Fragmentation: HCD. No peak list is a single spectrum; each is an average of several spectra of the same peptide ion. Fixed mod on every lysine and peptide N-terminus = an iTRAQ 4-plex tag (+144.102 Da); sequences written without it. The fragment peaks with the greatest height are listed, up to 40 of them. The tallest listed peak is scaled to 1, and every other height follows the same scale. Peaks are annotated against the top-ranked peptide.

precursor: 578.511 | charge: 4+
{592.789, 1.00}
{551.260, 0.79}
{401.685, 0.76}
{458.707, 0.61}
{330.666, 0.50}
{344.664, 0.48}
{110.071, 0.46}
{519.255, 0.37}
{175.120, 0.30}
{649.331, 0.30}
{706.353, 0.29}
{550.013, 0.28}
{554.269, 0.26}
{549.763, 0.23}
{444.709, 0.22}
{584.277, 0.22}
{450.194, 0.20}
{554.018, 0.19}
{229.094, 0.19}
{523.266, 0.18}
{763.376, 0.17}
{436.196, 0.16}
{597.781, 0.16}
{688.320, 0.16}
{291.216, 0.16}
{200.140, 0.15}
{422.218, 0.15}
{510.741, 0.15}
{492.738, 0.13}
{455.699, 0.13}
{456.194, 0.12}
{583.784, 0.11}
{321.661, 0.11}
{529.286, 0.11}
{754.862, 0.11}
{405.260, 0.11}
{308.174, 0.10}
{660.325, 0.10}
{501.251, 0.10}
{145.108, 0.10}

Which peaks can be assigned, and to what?
175.120 y1, 308.174 b1, 422.218 b2, 551.260 b3, 688.320 b4, 344.664 b4 2+, 401.685 b5 2+, 458.707 b6 2+, 529.286 y4-NH3, 519.255 y9-H3PO4 2+, 592.789 y10-H3PO4 2+, 649.331 y11-H3PO4 2+, 706.353 y12-H3PO4 2+, 763.376 y13-H3PO4 2+, 450.194 b6-NH3 2+, 523.266 a3, 660.325 a4, 554.018 precursor-H3PO4 4+, 229.094 internal NN, 110.071 imm H, 145.108 cleaved tag, 554.269 precursor-H3PO4 4+ isotope

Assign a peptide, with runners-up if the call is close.
YNEHNNIFGS[Phospho]NNHTNRR (fairly high, 85%) or YNEHNNIFGSNNHT[Phospho]NRR (very low, 10%)
Localization is not certain.